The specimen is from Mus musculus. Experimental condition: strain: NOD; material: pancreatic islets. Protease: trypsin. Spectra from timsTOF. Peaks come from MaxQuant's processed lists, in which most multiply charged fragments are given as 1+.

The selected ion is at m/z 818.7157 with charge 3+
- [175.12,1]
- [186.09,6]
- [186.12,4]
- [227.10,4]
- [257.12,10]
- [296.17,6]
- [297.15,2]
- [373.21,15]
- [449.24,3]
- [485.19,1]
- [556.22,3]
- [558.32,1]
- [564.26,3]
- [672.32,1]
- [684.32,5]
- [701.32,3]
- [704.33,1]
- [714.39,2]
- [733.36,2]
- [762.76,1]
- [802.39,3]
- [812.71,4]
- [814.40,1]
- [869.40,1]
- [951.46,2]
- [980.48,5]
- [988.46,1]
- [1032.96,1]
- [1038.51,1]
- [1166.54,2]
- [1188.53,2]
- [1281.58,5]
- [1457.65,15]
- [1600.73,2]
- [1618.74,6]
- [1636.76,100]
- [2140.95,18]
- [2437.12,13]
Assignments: 186.09: b2; 296.17: b3-H2O; 297.15: b3-NH3; 373.21: y3; 485.19: PEEE internal; 556.22: PEEEA internal; 558.32: y5; 802.39: y7; 812.71: parent-H2O^3; 869.40: b8; 980.48: b9-NH3; 988.46: y9; 1032.96: b19-NH3^2; 1457.65: y13; 2140.95: y19
Call: QGKPEEEAKPDEQGQ(deam)DEGKPEK (probable, 85%)
Mods: deamidation on Q15; Chemical formula: C101H160N28O43; Monoisotopic mass: 2453.1194 Da; Mass error: +2.4 ppm; Backbone bonds with an ion: 8 of 21; Measured neutral mass: 2453.125 Da